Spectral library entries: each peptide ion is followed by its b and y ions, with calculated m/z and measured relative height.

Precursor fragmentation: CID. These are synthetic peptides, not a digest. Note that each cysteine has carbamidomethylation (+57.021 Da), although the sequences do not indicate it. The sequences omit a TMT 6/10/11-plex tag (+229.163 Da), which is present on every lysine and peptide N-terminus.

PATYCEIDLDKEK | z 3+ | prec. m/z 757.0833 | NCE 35
(376.276,300) (y1);(398.260,60) (b2);(431.792,689) (y3^2)
(489.305,80) (y4^2);(499.308,80) (b3);(505.318,80) (y2)
(545.847,999) (y5^2);(603.361,120) (y6^2);(659.903,200) (y7^2)
(662.371,100) (b4);(724.424,290) (y8^2);(804.439,80) (y9^2)
(822.402,60) (b5);(862.576,130) (y3);(882.966,120) (b11^2)
(885.971,120) (y10^2);(936.495,230) (y11^2);(947.487,280) (b12^2)
(951.444,160) (b6);(972.013,70) (y12^2);(977.603,90) (y4)
(1064.528,60) (b7);(1090.687,60) (y5);(1179.555,380) (b8)
(1205.714,50) (y6);(1292.639,40) (b9);(1318.798,10) (y7)
(1407.666,220) (b10);(1607.871,20) (y9)

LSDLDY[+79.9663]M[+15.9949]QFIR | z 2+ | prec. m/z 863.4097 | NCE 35
(288.203,30) (y2);(343.254,180) (b1);(430.286,130) (b2)
(435.271,70) (y3);(545.313,999) (b3);(563.330,50) (y4)
(591.257,20) (y8^2);(658.397,90) (b4);(692.286,10) (y10^2)
(710.365,50) (y5);(773.424,999) (b5);(953.395,569) (y6)
(1016.454,100) (b6);(1068.422,100) (y7);(1163.489,90) (b7)
(1181.506,649) (y8);(1291.548,50) (b8);(1296.533,90) (y9)
(1383.565,150) (y10);(1438.616,50) (b9);(1551.700,130) (b10)

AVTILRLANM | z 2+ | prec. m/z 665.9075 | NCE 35
(264.101,30) (y2);(301.207,200) (b1);(400.276,140) (b2)
(442.300,190) (b6^2);(448.222,20) (y4);(498.842,100) (b7^2)
(501.323,130) (b3);(515.807,20) (y9^2);(534.361,180) (b8^2)
(591.382,999) (b9^2);(604.324,70) (y5);(614.407,380) (b4)
(717.408,100) (y6);(727.492,140) (b5);(830.492,70) (y7)
(883.593,180) (b6);(931.539,300) (y8);(1030.608,240) (y9)
(1067.714,40) (b8)

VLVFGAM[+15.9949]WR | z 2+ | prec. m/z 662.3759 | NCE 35
(318.650,10) (y5^2);(329.239,769) (b1);(361.198,110) (y2)
(441.718,20) (y7^2);(442.323,699) (b2);(508.234,20) (y3)
(541.391,849) (b3);(579.271,80) (y4);(636.292,320) (y5)
(688.460,380) (b4);(745.481,170) (b5);(783.361,629) (y6)
(816.518,320) (b6);(882.429,539) (y7);(963.553,340) (b7)
(995.513,999) (y8);(1149.633,110) (b8)

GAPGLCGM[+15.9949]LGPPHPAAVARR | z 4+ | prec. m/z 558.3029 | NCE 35
(175.119,10) (y1);(293.175,10) (y8^3);(322.204,20) (y6^2)
(358.229,204) (b2);(370.730,20) (y7^2);(376.884,275) (y11^3)
(414.579,31) (y12^3);(439.259,20) (y8^2);(455.282,10) (b3)
(463.591,133) (y13^3);(482.598,387) (y14^3);(487.786,61) (y9^2)
(501.326,41) (y4);(512.303,143) (b4);(536.312,999) (y10^2)
(564.823,765) (y11^2);(572.363,31) (y5);(573.636,41) (y16^3)
(592.643,10) (y17^3);(621.365,703) (y12^2);(625.387,428) (b5)
(643.400,31) (y6);(648.673,31) (y19^3);(686.031,31) (b19^3)
(694.883,184) (y13^2);(723.393,571) (y14^2);(740.453,31) (y7)
(785.418,204) (b6);(803.409,112) (y15^2);(842.439,112) (b7)
(877.511,20) (y8);(989.475,82) (b8)

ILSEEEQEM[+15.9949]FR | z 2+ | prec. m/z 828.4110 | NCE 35
(343.254,999) (b1);(456.338,999) (b2);(672.413,500) (b4)
(726.324,500) (y5);(801.456,999) (b5);(930.498,999) (b6)
(1187.599,999) (b8);(1200.484,500) (y9);(1313.568,999) (y10)

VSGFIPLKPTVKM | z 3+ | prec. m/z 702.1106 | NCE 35
(329.239,70) (b1);(416.271,40) (b2);(473.292,40) (b3)
(507.316,80) (y2);(581.375,150) (y6^2);(606.385,40) (y3)
(620.361,280) (b4);(637.917,30) (y7^2);(650.923,999) (b8^2)
(686.444,649) (y8^2);(707.432,20) (y4);(733.445,330) (b5)
(742.986,90) (y9^2);(749.974,30) (b10^2);(799.508,50) (b11^2)
(804.485,709) (y5);(816.520,20) (y10^2);(830.497,10) (b6)
(845.031,90) (y11^2);(888.547,340) (y12^2);(943.581,60) (b7)
(1161.743,20) (y6);(1300.839,10) (b8);(1371.880,60) (y8)